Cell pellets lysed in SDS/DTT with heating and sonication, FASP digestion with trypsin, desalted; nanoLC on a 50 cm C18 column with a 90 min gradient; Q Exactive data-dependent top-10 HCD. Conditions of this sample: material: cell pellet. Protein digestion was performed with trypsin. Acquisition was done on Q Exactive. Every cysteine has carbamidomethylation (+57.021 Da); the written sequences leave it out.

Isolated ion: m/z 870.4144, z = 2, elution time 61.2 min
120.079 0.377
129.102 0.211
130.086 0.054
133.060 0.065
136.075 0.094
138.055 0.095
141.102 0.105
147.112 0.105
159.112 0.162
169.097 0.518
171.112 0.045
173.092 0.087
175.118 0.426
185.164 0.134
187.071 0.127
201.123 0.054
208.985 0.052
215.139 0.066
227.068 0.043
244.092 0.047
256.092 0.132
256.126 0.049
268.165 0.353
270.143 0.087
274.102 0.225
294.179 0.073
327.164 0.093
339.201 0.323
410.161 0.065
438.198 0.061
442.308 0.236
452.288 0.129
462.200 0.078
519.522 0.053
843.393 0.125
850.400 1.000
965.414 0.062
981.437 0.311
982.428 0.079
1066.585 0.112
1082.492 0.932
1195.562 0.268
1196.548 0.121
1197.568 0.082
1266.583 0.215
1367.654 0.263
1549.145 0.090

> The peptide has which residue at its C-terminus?
Arginine (R).

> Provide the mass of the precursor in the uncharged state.
That works out to 1738.814 Da: (m/z − 1.00728) × 2.

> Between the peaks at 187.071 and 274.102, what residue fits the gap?
A gap of 87.031 fits serine (S), residue mass 87.032.

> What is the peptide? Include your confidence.
ADSVTAITMPGFGTTDR 99%

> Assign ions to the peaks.
* 120.079 = Imm-F
* 173.092 = internal-TA
* 175.118 = y1+
* 187.071 = b2+
* 201.123 = internal-VT
* 215.139 = internal-IT
* 256.092 = b3-H2O+
* 274.102 = b3+
* 850.400 = y8+
* 981.437 = y9+
* 1082.492 = y10+
* 1195.562 = y11+
* 1367.654 = y13+

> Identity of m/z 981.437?
The peak at m/z 981.437 comes from y9+, that is, the last 9 residues (MPGFGTTDR), charge 1+.

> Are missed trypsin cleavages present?
The peptide contains none.

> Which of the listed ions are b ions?
b2 and b3.